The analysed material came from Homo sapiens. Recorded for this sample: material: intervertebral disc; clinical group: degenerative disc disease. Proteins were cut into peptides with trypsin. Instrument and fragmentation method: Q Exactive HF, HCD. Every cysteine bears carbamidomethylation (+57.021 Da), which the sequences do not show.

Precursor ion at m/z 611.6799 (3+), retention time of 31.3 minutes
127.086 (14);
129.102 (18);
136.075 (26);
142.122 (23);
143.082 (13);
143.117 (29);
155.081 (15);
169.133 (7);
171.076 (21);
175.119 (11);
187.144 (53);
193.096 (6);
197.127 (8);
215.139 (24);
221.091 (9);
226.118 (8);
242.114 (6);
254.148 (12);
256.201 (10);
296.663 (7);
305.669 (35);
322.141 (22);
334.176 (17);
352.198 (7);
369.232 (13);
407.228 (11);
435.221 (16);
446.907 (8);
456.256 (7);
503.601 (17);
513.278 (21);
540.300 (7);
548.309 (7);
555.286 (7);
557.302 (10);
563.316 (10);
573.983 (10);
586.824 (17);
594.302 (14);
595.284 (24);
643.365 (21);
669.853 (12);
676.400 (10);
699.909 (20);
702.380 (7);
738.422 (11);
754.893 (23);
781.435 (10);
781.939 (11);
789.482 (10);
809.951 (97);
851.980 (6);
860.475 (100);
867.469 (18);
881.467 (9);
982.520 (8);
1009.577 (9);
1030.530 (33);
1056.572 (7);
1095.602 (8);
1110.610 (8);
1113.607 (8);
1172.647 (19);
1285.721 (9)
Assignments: 175.12 is y1+ +R, 456.26 is y4+ +SPP, 513.28 is y5+ +G, 305.67 is y6++ +P, 738.42 is y7+ +K, 867.47 is y8+ +E, 1030.53 is y9+ +Y, 1172.65 is y10+ +K[Methyl], 586.82 is y10++, 1285.72 is y11+ +I, 643.37 is y11++, 699.91 is y12++ +I, 809.95 is y14++ +GY, 540.30 is y14+++, 860.48 is y15++ +T, 573.98 is y15+++, 215.14 is b2+ +IT, 435.22 is b4+ +GY, 548.31 is b5+ +I, 1095.60 is b9+, 781.44 is b14++, 352.20 is y3-NH3+, 296.66 is y6-H2O++, 197.13 is b2-H2O+, 254.15 is b3-H2O+, 187.14 is a2+, 407.23 is a4+, 127.09 is int PG-CO, 155.08 is int PG, 193.10 is int GY-CO, 221.09 is int GY, 242.11 is int PGS, 256.20 is int IK[Methyl], 322.14 is int TGY, 334.18 is int GYI, 563.32 is int K[Methyl]YEK, 136.08 is imm(Y), 781.94 is b14++ iso1
Call: ITGYIIK[Methyl]YEKPGSPPR (confidence 90%)
Mass error: -1.0 ppm | Bonds covered: 13 of 15 | Precursor neutral mass: 1832.018 Da